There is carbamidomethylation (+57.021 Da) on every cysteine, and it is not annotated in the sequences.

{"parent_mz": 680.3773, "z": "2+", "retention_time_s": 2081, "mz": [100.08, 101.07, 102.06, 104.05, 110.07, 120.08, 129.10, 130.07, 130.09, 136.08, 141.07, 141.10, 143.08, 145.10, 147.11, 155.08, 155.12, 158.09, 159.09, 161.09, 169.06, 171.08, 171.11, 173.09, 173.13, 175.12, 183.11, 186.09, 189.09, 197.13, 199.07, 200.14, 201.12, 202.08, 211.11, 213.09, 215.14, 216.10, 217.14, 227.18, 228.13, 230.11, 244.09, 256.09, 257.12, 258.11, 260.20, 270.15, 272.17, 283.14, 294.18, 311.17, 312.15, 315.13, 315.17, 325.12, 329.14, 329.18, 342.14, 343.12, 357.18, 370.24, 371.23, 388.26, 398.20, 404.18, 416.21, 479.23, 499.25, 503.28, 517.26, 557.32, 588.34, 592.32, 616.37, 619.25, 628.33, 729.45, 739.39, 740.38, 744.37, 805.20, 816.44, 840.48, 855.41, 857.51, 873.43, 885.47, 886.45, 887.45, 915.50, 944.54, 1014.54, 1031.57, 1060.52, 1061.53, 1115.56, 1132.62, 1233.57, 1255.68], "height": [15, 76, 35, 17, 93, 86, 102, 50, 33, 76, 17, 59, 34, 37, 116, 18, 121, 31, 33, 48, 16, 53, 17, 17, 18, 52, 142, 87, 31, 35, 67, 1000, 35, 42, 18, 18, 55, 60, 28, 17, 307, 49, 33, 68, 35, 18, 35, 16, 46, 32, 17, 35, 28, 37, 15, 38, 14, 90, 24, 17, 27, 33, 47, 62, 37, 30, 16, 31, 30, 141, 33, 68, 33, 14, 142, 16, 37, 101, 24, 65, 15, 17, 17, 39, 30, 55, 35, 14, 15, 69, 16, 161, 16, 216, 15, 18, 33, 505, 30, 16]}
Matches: {"NITSSQILDQLK": 0.99}
Calculated monoisotopic mass: 1358.7405 Da | Precursor mass error: -0.4 ppm | Intensity explained: 62% | Backbone bonds with an ion: 10 of 11 | Protein: Ubiquitin-associated protein 2 (UBAP2, Q5T6F2) | Species: Homo sapiens | Measured neutral mass: 1358.740 Da | Order not fixed by the main ion series: N1-I2
Fragment matches:
- imm Q, 101.07
- y1-H2O, 129.10
- y1-NH3, 130.09
- y1, 147.11
- int(TS-CO), 161.09
- int(TS-H2O), 171.08
- int(TS), 189.09
- int(IT-H2O), 197.13
- a2, 200.14
- b2-NH3, 211.11
- int(IT), 215.14
- int(SQ), 216.10
- int(IL), 227.18
- b2, 228.13
- int(DQ), 244.09
- y2, 260.20
- b3-H2O, 311.17
- b3-NH3, 312.15
- b3, 329.18
- int(LDQ), 357.18
- y3-H2O, 370.24
- y3-NH3, 371.23
- y3, 388.26
- b4-H2O, 398.20
- int(TSSQ), 404.18
- b4, 416.21
- y4, 503.28
- y5, 616.37
- y6, 729.45
- y7-NH3, 840.48
- y7, 857.51
- y8, 944.54
- y9-NH3, 1014.54
- y9, 1031.57
- y10, 1132.62

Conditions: Sample: Homo sapiens. Sample conditions: run type: fraction series; strain: Hep3B; material: cells; health: hepatocellular carcinoma; method: Q Exactive, data-dependent LC-MS/MS; fraction: fraction 9. The spectra were recorded with HCD fragmentation.